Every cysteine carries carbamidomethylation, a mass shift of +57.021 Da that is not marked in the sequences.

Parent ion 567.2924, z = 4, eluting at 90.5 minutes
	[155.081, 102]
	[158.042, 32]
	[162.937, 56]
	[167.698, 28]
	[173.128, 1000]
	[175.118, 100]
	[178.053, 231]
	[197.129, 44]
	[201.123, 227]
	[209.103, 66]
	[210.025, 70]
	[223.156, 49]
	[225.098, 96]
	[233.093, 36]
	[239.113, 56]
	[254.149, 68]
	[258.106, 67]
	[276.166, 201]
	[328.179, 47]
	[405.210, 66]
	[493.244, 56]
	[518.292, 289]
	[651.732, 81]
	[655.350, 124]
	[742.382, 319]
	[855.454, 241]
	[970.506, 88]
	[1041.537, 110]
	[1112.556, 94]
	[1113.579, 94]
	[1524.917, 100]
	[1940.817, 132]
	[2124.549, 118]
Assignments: 175.12 y1 +R; 276.17 y2 +T; 405.21 y3 +E; 518.29 y4 +I; 655.35 y5 +H; 328.18 y5 2+; 742.38 y6 +S; 1041.54 y9 +ADL; 1112.56 y10 +A; 201.12 b2 +SL; 173.13 a2; 155.08 int PG; 209.10 int AH; 225.10 int SH; 239.11 int HT; 254.15 int PGV; 258.11 int AAD
Assignment: SLYDIAHTPGVAADLSHIETR (0.99)
Elemental formula: C99H156N28O33; Calculated monoisotopic mass: 2265.1390 Da; Explained intensity: 68%; Backbone bonds with an ion: 9 of 20; Observed mass: 2265.140 Da; Order not fixed by the main ion series: S1-L2, Y3-V11, A13-L15

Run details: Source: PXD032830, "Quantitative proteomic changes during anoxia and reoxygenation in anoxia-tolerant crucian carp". Conditions of this sample: organism: Carassius carassius. The proteins underwent trypsin digestion. The instrument used was Q Exactive.